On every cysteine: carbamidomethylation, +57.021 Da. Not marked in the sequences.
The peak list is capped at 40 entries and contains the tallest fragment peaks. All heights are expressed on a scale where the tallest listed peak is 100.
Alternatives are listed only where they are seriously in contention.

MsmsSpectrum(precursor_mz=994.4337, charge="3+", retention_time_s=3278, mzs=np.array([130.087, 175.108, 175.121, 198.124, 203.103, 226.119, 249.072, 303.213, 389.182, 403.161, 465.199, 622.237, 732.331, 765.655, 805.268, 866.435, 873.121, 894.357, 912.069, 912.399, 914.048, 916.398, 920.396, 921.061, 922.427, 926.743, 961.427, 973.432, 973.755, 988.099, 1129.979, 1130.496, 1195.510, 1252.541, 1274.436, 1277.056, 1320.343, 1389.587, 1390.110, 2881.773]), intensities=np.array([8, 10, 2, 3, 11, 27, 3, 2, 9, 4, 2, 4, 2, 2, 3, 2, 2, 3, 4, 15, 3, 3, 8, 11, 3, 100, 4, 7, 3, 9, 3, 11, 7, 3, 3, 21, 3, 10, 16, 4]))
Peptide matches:
* TTPQYMENMEQVFEQCQQFEEKR with an M+1 precursor [moderate]
* TTPQ[Deamidated]YMENMEQVFEQCQQFEEKR [very low]
From protein: Protein kinase C and casein kinase substrate in neurons protein 1 (PACSIN1, Q9BY11)
Protein's organism: Homo sapiens
Precursor neutral mass: 2980.279 Da (M+1 peak)
Interpreted peaks, assuming the first: 1277.056: y19 2+, 203.103: b2, 175.108: a2, 1389.587: y21 2+, 389.182: internal-PQY, 988.099: prec-H2O 3+, 1195.510: y18 2+, 1129.979: y17 2+, 303.213: y2, 175.121: y1

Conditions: Sample origin: Homo sapiens. Digestion was done with trypsin. The peptide ions were fragmented by HCD.